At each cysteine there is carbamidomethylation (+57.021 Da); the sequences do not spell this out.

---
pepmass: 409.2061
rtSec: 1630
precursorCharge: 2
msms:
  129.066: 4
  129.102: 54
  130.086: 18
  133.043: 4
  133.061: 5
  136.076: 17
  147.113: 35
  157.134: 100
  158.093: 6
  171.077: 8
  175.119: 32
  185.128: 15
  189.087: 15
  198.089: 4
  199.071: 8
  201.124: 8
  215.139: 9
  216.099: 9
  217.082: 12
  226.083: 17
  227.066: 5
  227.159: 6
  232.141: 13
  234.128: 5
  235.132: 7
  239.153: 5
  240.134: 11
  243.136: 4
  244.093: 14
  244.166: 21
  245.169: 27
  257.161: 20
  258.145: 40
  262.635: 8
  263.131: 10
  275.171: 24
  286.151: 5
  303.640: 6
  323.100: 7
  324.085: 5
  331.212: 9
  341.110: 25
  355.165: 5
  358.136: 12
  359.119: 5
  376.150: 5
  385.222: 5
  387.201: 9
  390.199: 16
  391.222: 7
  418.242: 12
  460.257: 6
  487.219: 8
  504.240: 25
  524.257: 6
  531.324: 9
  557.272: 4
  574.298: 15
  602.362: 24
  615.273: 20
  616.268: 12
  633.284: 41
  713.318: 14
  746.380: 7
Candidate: ALENDQK
P(correct): 99%
Chemical formula: C33H56N10O14 | Calculated mass: 816.3977 Da | Precursor mass error: -0.1 ppm | Share of listed intensity explained: 50% | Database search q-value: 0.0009 | Observed mass: 816.398 Da | Residues whose order the peaks leave open: A1-L2
Labelled peaks:
  157.13 a_2+
  129.10 y_1-H2O+
  633.28 y_5+
  258.15 y_2-NH3+
  147.11 y_1+
  504.24 y_4+
  341.11 int(END-H2O)
  275.17 y_2+
  615.27 y_5-H2O+
  257.16 y_2-H2O+
  130.09 y_1-NH3+
  390.20 y_3+
  185.13 b_2+
  358.14 int(NDQ)
  487.22 y_4-NH3+
  359.12 int(END)

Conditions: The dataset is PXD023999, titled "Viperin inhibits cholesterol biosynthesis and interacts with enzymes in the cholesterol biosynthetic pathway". The sample was taken from Homo sapiens. Conditions of this sample: strain: HEK293T; material: cells; genotype: 3x-FLAG-viperin overexpression; treatment: anti-FLAG pull-down; extract: anti-FLAG immunoprecipitation. The proteins had been digested by trypsin. Measured on Orbitrap Fusion (HCD).